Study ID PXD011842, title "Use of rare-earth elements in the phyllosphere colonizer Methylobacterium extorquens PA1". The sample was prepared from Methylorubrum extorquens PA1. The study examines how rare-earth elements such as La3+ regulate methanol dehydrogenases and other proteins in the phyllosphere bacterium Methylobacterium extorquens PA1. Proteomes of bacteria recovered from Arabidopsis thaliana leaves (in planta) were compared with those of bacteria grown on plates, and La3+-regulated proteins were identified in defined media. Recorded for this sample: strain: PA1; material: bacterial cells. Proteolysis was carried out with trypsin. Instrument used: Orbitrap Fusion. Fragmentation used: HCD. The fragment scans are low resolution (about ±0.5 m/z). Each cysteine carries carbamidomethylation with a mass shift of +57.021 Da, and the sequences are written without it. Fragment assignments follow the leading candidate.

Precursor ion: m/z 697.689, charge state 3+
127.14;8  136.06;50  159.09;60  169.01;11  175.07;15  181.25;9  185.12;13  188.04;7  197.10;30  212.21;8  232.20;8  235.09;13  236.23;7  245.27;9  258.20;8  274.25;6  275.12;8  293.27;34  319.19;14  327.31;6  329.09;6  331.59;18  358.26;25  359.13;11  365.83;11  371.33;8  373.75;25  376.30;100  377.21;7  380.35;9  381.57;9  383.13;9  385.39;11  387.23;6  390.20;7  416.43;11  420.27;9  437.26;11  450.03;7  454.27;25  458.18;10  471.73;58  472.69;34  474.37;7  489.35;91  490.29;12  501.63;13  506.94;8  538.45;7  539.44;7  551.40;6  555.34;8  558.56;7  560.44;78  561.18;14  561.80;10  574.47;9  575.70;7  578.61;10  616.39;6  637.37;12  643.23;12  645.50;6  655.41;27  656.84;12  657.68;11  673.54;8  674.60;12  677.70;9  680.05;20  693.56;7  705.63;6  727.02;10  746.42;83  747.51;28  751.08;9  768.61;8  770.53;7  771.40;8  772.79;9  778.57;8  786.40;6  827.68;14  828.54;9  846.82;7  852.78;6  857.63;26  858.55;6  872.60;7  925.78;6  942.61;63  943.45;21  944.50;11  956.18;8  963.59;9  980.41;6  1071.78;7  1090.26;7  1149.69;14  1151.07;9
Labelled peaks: y1 +R 175.07, y2 +G 232.20, y3 +S 319.19, y4 +G 376.30, y5 +I 489.35, y5²⁺ 245.27, y6 +A 560.44, y7 +W 746.42, y7²⁺ 373.75, y9 +PV 942.61, y9²⁺ 471.73, y10 +E 1071.78, b5 358.26, b7 +DT 574.47, b9 +VI 786.40, b10 +A 857.63, b12 +YE 1149.69, b3-H2O 212.21, b8-H2O 655.41, b10-H2O²⁺ 420.27, b14²⁺ or b8 673.54, Imm-Y 136.06, Imm-W 159.09, y4 isotope 377.21, y5 isotope 490.29, y7 isotope 747.51, y9 isotope 943.45
Call: GATGADTVIAYEPVWAIGSGR
ID confidence: very strong, 99%
PTMs: none
Theoretical neutral mass: 2090.0433 Da